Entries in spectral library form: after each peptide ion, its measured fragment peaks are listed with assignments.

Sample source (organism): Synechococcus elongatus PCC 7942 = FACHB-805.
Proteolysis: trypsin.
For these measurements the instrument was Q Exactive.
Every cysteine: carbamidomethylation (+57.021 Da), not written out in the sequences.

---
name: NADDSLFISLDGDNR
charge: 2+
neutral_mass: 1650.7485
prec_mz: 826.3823
mass_to_charge: [110.07,113.07,120.08,127.09,129.10,141.07,155.08,155.12,158.09,169.06,173.13,175.12,186.09,187.07,187.11,201.12,229.12,242.08,244.13,245.09,272.14,276.10,284.09,289.16,298.14,300.08,301.11,316.15,318.09,348.19,371.12,399.11,413.17,416.14,425.21,444.18,461.21,466.19,468.14,484.20,485.16,503.17,576.24,581.22,598.24,689.32,776.35,889.44,1036.50,1149.59,1236.62,1351.64,1466.67]
y: [6,10,18,7,9,19,9,4,58,15,9,20,58,4,32,55,14,7,12,7,13,7,9,100,8,15,14,10,11,7,7,4,7,10,7,6,72,7,7,8,7,12,16,9,9,17,88,58,74,22,14,10,12]
annotation: [null,null,"F immonium",null,null,null,null,null,"a2","b2-NH3","int(SL-CO)","y1","b2","int(AD)",null,"int(SL)","int(LD)",null,null,null,"y2-NH3",null,"b3-NH3","y2","int(DSL-H2O)","int(DDS-H2O)","b3","int(DSL)","int(DDS)","int(SLF)",null,"b4-NH3",null,"b4",null,"y4-NH3","y4",null,null,null,"b5-H2O","b5","y5",null,"b6-H2O","y6","y7","y8","y9","y10","y11","y12","y13"]
Confidence: very strong, 99%

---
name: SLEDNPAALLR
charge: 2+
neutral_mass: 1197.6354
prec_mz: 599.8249
mass_to_charge: [101.07,102.06,110.07,116.07,120.08,128.11,129.10,130.05,133.06,136.08,143.12,147.08,147.11,155.08,157.13,158.09,159.09,165.10,169.10,171.11,173.13,175.12,183.11,185.13,185.16,197.13,199.07,199.18,200.14,201.12,213.16,214.12,215.14,227.07,227.18,228.13,229.12,230.08,237.12,240.13,242.15,243.13,244.13,244.16,245.08,265.12,271.18,288.20,289.16,298.21,312.16,320.71,325.22,329.18,330.17,336.16,341.11,353.22,360.70,401.29,445.19,447.98,472.32,537.31,543.36,640.41,754.46,790.37,869.48,874.44,903.45,980.51,998.53,1016.53]
y: [5,9,4,3,19,3,6,3,2,6,7,9,3,2,9,3,3,3,3,4,100,24,5,9,10,2,2,9,2,31,6,2,7,5,3,5,4,3,8,6,3,6,17,5,3,11,3,7,5,3,3,6,3,3,4,9,4,5,4,7,4,2,9,4,8,46,18,5,16,4,3,4,21,3]
annotation: [null,"E immonium",null,null,null,null,null,null,null,null,null,null,null,null,"int(AL-CO)","y1-NH3",null,null,"int(PA)",null,"a2","y1","b2-H2O","int(AL)",null,null,null,"int(LL-CO)",null,"b2",null,null,"int(LE-CO)","int(ED-H2O)","int(LL)",null,null,"int(DN)",null,"int(PAA)",null,"int(LE)",null,null,"int(ED)",null,"y2-NH3","y2",null,"int(ALL)","b3-H2O","y6(2+)",null,null,"b3",null,null,"int(PAAL)",null,"y3","b4",null,"y4",null,"y5","y6","y7",null,"y8",null,null,"y9-H2O","y9",null]
Confidence: very strong, 99%

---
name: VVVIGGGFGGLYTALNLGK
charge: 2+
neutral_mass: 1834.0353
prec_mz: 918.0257
mass_to_charge: [120.08,129.10,130.05,136.08,147.08,171.15,173.13,185.16,199.14,204.13,211.14,213.16,228.13,234.11,256.17,270.18,298.21,317.22,319.14,431.26,544.34,615.38,716.43,879.49,1106.61,1424.74]
y: [11,7,3,12,11,33,7,15,100,12,4,9,9,10,8,7,42,8,7,14,9,8,10,8,8,8]
annotation: ["F immonium","y1-H2O",null,"Y immonium",null,"a2",null,"int(VI-CO)","b2","y2",null,"int(VI)","int(LN)",null,null,"int(VIG)","b3","y3","int(GGGF)","y4","y5","y6","y7","y8","y11","y15"]
Confidence: very strong, 99%

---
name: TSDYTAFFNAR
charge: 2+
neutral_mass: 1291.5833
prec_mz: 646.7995
mass_to_charge: [112.09,113.07,116.07,120.08,127.05,129.10,130.09,131.08,136.08,139.09,141.07,143.08,145.06,145.10,147.11,158.09,161.09,165.10,169.13,171.08,173.09,175.12,183.11,186.09,189.09,191.12,197.13,203.07,211.11,212.10,219.11,228.13,229.13,237.12,239.10,242.08,246.16,247.11,251.10,256.13,262.12,265.12,266.15,267.15,279.10,286.10,304.11,318.14,320.16,326.15,343.17,360.20,362.13,380.14,400.25,433.17,439.18,449.16,490.24,507.27,588.37,637.31,654.34,725.37,782.39,789.45,808.41,826.42,909.57,936.51,971.47,989.48,1035.58,1104.51,1132.63,1192.54]
y: [7,6,40,53,7,11,10,22,80,8,7,21,5,6,13,14,73,3,53,44,9,36,5,5,30,6,28,6,6,7,5,11,8,5,14,10,12,13,40,24,9,7,10,8,8,61,58,7,9,3,16,18,14,8,6,7,8,8,6,42,6,5,69,87,7,22,7,100,7,34,5,36,9,31,6,7]
annotation: ["R-NH3 immonium",null,null,"F immonium",null,null,null,null,"Y immonium",null,null,null,null,"int(TA-CO)",null,"y1-NH3","a2",null,null,"b2-H2O","int(TA)","y1",null,"int(NA)","b2","int(AF-CO)",null,"int(SD)",null,null,"int(AF)",null,"y2-NH3","int(YT-CO)",null,null,"y2","int(YT-H2O)","int(DY-CO)",null,"int(FN)","int(YT)",null,null,"int(DY)","b3-H2O","b3",null,"int(TAF)",null,"y3-NH3","y3","int(DYT-H2O)","int(DYT)",null,null,null,"b4-H2O","y4-NH3","y4",null,"y5-NH3","y5","y6",null,null,"y7-H2O","y7",null,null,"y8-H2O","y8",null,"y9",null,null]
Confidence: very strong, 99%

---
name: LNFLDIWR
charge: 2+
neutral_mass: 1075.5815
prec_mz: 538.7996
mass_to_charge: [111.93,120.08,130.07,132.10,138.09,141.10,158.09,159.09,167.06,175.12,183.11,194.08,200.14,201.12,203.14,211.11,215.14,228.13,233.16,234.12,245.09,261.16,262.12,299.06,301.06,327.14,330.18,344.17,358.18,361.20,375.20,376.19,443.27,447.70,457.25,474.28,572.28,589.31,702.39,849.46,946.48,963.50]
y: [7,83,7,9,10,17,13,35,7,70,75,9,19,12,5,51,10,100,22,28,6,9,6,9,7,12,48,37,6,24,16,23,16,5,5,84,9,94,69,87,17,32]
annotation: [null,"F immonium",null,null,null,null,"y1-NH3","W immonium",null,"y1",null,null,"a2",null,null,"b2-NH3",null,"b2","int(FL-CO)","int(NF-CO)",null,"int(FL)","int(NF)",null,null,null,null,"y2-NH3","b3-NH3","y2","b3","int(FLD)",null,null,"y3-NH3","y3","y4-NH3","y4","y5","y6","y7-NH3","y7"]
Confidence: very strong, 99%

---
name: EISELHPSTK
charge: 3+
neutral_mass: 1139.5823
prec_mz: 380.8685
mass_to_charge: [102.06,110.07,120.08,126.06,129.07,129.10,130.09,139.09,141.07,143.12,144.07,147.11,152.11,153.07,154.05,157.13,166.06,167.08,169.13,170.12,171.08,171.11,175.12,178.13,185.09,189.09,197.13,199.07,212.14,215.14,216.63,217.08,223.16,225.12,230.15,234.12,235.11,235.12,243.13,248.16,251.15,268.13,274.13,285.16,286.14,288.20,304.15,312.15,317.18,334.19,335.19,341.70,345.18,362.18,377.18,396.22,397.21,401.21,414.23,422.72,432.24,439.23,448.14,449.73,467.22,476.25,498.27,518.29,551.29,569.30,589.33,629.32,647.34,682.39]
y: [15,81,5,11,48,25,19,5,2,4,3,14,2,2,10,2,9,4,7,4,12,4,14,2,4,39,100,4,2,36,3,30,8,5,8,6,2,17,4,17,18,8,3,10,3,6,2,4,5,3,15,5,3,6,3,3,5,2,7,5,63,8,2,9,9,4,4,11,9,8,3,3,5,9]
annotation: ["a1","H immonium",null,null,null,"y1-H2O","y1-NH3",null,null,null,null,"y1",null,null,null,null,null,"int(PS-H2O)",null,null,"int(ST-H2O)",null,null,null,"int(PS)","int(ST)",null,"int(SE-H2O)",null,"a2","y4(2+)","int(SE)","int(LH-CO)","b2-H2O","y2-H2O",null,null,"int(HP)","b2","y2","int(LH)","int(PST-H2O)",null,"y5(2+)","int(PST)",null,null,"b3-H2O","y3-H2O",null,"y3","y6(2+)",null,null,null,null,"y7-H2O(2+)",null,"y4-H2O",null,"y4",null,null,"y8(2+)","int(SELH)",null,null,null,"y5-H2O","y5",null,null,null,"y6"]
Confidence: very strong, 99%